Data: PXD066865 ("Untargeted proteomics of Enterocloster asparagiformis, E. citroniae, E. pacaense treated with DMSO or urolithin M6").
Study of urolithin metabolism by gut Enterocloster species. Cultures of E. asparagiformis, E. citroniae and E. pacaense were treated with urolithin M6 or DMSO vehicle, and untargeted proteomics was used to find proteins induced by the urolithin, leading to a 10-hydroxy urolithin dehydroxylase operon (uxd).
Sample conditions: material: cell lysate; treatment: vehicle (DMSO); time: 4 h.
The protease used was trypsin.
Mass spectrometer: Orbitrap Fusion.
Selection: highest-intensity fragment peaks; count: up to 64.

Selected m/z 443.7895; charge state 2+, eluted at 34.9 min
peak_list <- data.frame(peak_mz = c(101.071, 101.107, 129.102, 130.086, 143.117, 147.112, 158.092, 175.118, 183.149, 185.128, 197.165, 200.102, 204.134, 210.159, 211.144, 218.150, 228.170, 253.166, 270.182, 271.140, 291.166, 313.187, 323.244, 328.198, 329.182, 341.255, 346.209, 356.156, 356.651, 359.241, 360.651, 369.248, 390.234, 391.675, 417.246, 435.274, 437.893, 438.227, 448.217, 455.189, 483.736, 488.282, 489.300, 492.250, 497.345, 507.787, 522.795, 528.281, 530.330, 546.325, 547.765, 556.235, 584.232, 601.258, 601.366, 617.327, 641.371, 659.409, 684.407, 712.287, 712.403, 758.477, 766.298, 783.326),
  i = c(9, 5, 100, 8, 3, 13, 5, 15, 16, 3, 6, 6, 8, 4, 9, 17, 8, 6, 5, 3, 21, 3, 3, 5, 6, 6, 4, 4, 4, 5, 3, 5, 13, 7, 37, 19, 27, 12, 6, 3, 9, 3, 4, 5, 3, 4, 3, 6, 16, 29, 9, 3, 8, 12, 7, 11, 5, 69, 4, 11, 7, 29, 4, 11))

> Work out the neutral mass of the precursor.
885.564 Da = 2 × (m/z − 1.00728).

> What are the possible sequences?
KVIGVVSGK [firm]

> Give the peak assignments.
101.107 a1, 129.102 y1-H2O, 130.086 y1-NH3, 147.112 y1, 204.134 y2, 210.159 b2-H2O, 211.144 b2-NH3, 228.170 b2, 270.182 int VIG, 291.166 y3, 323.244 b3-H2O, 341.255 b3, 369.248 int VIGV, 390.234 y4, 435.274 parent-NH3²⁺, 489.300 y5, 497.345 b5, 546.325 y6, 659.409 y7, 758.477 y8
Apparently also in the isolation window: RIEEAIR (2+), giving 175.118 y1, 359.241 y3, 488.282 y4, 528.281 b4, 617.327 y5, 712.403 b6